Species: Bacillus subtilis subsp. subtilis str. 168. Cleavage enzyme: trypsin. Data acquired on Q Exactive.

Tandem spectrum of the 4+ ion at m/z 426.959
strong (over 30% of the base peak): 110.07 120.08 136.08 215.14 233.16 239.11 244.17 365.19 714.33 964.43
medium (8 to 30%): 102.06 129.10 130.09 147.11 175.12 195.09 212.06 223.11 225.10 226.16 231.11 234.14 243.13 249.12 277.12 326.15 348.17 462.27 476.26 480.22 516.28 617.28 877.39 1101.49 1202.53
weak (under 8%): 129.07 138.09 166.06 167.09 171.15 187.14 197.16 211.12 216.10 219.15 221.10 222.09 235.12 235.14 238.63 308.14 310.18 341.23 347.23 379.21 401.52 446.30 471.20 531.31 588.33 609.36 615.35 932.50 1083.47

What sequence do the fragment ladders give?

The precursor is at m/z 426.959, its charge is 4+, and its neutral mass is 1703.807 Da.

y-ion series, C-terminus onward, starting at 19.018 (water plus a proton):
y1 175.12: +156.10 = R
y2 365.19: +190.07 = W(+3.99)
y3 480.22: +115.03 = D
y4 617.28: +137.06 = H
y5 714.33: +97.05 = P
y6 877.39: +163.06 = Y
y7 964.43: +87.04 = S
y8 1101.49: +137.06 = H
y9 1202.53: +101.04 = T
From the final y ion to the full peptide (MH+): 502.28 = a stretch of undetermined residues

So far the sequence reads [502.28 Da]THSYPHDW(kyn)R, with masses in place of the unread parts.

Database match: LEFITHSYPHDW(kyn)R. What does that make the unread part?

The gap of 502.28 is LEFI, calculated 502.279.
Its calculated mass is 1703.806 Da, and the precursor gives 1703.807.

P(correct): 90%
Fragment assignments:
102.06 → E immonium
110.07 → H immonium
120.08 → F immonium
136.08 → Y immonium
175.12 → y1
211.12 → int(TH-CO)
215.14 → a2
221.10 → int(TH-H2O)
225.10 → int(HS)
235.12 → int(PH)
239.11 → int(TH)
243.13 → b2
249.12 → int(EF-CO)
277.12 → int(EF)
308.14 → int(THS-H2O)
326.15 → int(THS)
348.17 → y2-NH3
365.19 → y2
401.52 → y9+++
480.22 → y3
617.28 → y4
714.33 → y5
877.39 → y6
964.43 → y7
1083.47 → y8-H2O
1101.49 → y8
1202.53 → y9